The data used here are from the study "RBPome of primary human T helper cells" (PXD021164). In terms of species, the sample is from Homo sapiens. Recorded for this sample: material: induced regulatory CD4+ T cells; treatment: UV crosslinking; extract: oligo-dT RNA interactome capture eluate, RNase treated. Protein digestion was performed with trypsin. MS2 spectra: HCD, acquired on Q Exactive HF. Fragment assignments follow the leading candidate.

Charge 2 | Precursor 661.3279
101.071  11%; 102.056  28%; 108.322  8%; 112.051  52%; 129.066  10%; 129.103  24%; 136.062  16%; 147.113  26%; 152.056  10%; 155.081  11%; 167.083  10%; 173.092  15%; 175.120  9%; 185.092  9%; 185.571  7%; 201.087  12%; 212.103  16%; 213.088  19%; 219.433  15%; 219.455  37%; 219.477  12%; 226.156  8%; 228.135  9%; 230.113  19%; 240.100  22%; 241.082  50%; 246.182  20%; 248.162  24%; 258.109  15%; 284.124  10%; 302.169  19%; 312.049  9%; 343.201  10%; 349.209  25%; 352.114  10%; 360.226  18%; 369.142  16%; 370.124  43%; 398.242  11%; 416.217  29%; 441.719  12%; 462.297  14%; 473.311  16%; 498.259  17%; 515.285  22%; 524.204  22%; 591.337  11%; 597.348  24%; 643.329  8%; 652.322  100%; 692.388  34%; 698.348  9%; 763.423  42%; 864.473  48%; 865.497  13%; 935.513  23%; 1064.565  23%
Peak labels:
147.113  y1 +K
248.162  y2 +T
349.209  y3 +T
462.297  y4 +L
591.337  y5 +E
692.388  y6 +T
763.423  y7 +A
864.473  y8 +T
935.513  y9 +A
1064.565  y10 +E
258.109  b2 +QE
129.103  y1-H2O
240.100  b2-H2O
241.082  b2-NH3
369.142  b3-H2O
370.124  b3-NH3
101.071  a1
230.113  a2
652.322  prec-H2O++
155.081  int AT-H2O
173.092  int AT
201.087  int EA
102.056  imm(E)
Plausible peptides:
1. QEEATATELTTK: near certain, 99%
PTMs: none; Elemental formula: C54H92N14O24; Calculated mass: 1320.6409 Da; Intensity explained: 55%; Bonds covered: 10 of 11; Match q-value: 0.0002; Neutral mass: 1320.641 Da; Order not shown by the fragments: Q1-E2